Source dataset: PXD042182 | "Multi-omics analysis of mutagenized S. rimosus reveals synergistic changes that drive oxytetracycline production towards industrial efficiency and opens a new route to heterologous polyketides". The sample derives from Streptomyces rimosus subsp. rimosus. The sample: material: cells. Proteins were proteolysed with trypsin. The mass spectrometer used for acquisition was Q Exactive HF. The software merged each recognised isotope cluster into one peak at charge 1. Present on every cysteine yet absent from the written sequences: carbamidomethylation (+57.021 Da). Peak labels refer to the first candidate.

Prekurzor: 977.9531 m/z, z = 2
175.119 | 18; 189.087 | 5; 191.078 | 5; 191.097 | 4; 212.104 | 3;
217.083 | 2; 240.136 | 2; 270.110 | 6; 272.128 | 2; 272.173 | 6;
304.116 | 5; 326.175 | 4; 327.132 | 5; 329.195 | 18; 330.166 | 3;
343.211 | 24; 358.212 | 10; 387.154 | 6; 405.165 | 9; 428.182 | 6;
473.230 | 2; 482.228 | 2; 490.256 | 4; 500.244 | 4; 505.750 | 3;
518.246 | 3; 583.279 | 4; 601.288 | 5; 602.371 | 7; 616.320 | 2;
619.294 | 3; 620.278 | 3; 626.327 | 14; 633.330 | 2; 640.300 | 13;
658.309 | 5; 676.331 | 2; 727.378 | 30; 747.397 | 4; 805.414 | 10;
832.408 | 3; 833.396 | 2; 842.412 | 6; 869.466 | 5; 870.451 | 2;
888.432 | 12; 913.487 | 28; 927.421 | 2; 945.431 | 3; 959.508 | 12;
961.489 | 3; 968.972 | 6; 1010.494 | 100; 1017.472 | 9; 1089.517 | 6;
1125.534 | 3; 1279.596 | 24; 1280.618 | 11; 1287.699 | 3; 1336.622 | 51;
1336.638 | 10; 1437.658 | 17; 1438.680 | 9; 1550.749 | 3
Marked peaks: y1 = 175.119; b2 = 189.087; internal GPG = 212.104; internal TD = 217.083; internal PGD = 270.110; b3-H2O = 272.128; y2 = 272.173; internal STD = 304.116; internal GPGD = 327.132; internal TDL = 330.166; y3 = 343.211; b4-H2O = 387.154; b4 = 405.165; internal PADTP = 482.228; a5 = 490.256; b5-H2O = 500.244; y10++ = 505.750; b5 = 518.246; b6-H2O = 601.288; b6 = 619.294; y6 = 626.327; y13++ = 640.300; b7-H2O = 658.309; y7 = 727.378; y17++ = 833.396; y8 = 842.412; y19++ = 927.421; b10 = 945.431; y10 = 1010.494; y11 = 1125.534; y13 = 1279.596; y14 = 1336.622; y15 = 1437.658; y16 = 1550.749
Plausible peptides:
* TSTDLTGPGDPADTPADAPR - 99%
Precursor error: +0.0 ppm
Share of listed intensity explained: 66%
Cleavages seen: 15 of 19
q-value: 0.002
Taxon: Streptomyces rimosus
Order not shown by the fragments: P8-G9, P11-A12, P15-D17